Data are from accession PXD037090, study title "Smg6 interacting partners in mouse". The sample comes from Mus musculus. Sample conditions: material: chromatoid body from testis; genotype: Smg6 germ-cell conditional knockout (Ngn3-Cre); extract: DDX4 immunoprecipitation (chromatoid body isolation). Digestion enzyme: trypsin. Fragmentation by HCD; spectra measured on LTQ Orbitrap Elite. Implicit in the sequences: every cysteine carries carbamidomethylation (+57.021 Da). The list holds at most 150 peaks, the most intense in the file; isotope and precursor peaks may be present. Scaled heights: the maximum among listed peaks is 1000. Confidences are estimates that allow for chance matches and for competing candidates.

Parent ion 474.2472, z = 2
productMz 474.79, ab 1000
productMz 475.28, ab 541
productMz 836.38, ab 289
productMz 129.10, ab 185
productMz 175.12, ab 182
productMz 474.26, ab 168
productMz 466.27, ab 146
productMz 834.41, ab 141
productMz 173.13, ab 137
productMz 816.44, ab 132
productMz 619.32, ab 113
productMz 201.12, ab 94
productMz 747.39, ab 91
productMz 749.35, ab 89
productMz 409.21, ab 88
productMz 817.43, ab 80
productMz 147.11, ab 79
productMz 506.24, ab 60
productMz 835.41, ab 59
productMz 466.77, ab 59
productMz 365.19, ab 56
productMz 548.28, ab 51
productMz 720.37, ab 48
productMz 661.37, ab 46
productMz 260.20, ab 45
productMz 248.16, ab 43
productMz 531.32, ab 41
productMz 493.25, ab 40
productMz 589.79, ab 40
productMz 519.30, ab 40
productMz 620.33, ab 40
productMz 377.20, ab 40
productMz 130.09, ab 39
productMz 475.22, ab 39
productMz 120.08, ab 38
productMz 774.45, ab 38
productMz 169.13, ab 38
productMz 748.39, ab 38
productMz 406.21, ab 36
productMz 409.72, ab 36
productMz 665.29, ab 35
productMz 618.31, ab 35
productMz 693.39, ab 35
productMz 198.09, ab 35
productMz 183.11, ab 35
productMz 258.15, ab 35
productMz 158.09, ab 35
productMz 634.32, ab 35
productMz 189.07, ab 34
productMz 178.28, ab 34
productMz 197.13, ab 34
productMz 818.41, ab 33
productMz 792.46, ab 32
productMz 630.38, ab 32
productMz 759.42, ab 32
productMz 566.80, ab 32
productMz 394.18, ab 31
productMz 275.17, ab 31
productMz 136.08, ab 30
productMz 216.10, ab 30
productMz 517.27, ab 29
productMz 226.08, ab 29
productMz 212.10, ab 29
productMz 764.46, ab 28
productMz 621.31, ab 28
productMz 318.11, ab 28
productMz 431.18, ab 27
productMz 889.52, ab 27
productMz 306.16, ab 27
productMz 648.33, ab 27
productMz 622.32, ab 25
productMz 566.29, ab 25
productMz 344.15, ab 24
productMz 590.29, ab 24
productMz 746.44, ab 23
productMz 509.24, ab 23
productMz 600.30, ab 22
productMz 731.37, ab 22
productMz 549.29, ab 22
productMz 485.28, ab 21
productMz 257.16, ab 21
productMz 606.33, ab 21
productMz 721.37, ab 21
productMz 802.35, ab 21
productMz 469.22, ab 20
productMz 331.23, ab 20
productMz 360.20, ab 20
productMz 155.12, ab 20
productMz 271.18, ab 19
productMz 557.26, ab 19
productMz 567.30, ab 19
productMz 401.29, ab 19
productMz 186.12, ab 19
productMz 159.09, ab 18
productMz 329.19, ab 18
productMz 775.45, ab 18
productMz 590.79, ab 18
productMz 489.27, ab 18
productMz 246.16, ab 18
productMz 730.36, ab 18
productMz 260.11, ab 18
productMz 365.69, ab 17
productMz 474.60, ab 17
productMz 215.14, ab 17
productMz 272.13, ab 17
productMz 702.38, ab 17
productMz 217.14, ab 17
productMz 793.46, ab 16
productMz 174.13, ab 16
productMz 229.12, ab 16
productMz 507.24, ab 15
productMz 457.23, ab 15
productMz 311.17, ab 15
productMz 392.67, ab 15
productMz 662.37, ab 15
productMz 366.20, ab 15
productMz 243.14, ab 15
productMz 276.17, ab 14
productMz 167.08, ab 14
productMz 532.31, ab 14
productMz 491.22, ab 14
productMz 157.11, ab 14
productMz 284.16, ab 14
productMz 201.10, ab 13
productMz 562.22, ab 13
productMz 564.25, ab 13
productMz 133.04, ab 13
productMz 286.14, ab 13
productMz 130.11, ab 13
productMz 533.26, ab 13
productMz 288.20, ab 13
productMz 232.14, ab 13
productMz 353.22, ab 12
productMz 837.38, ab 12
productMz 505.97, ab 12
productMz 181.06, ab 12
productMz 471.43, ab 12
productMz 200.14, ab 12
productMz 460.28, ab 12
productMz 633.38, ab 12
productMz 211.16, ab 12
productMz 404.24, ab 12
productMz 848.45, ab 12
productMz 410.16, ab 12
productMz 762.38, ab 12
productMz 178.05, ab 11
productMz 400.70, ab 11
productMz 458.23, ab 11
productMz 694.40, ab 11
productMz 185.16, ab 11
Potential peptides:
1. MGEVAEAIK | 90%
Mods: none
Precursor error: +0.5 ppm
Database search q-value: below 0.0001
Protein: Tetratricopeptide repeat protein 21B (Ttc21b, Q0HA38)
Order taken from the database: none
Marked peaks:
m/z 129.10: y1-H2O
m/z 130.09: y1-NH3
m/z 130.11: y1-H2O isotope
m/z 147.11: y1
m/z 189.07: b2
m/z 260.20: y2
m/z 318.11: b3
m/z 331.23: y3
m/z 460.28: y4
m/z 531.32: y5
m/z 532.31: y5 isotope
m/z 630.38: y6
m/z 759.42: y7
m/z 816.44: y8
Likely interfering peptide: RVYEILR, 2+, precursor 474.79. Ions: y1 175.12, y2 288.20, y3 401.29, b4 548.28, b5 661.37, y5 693.39, b6 774.45, y6 792.46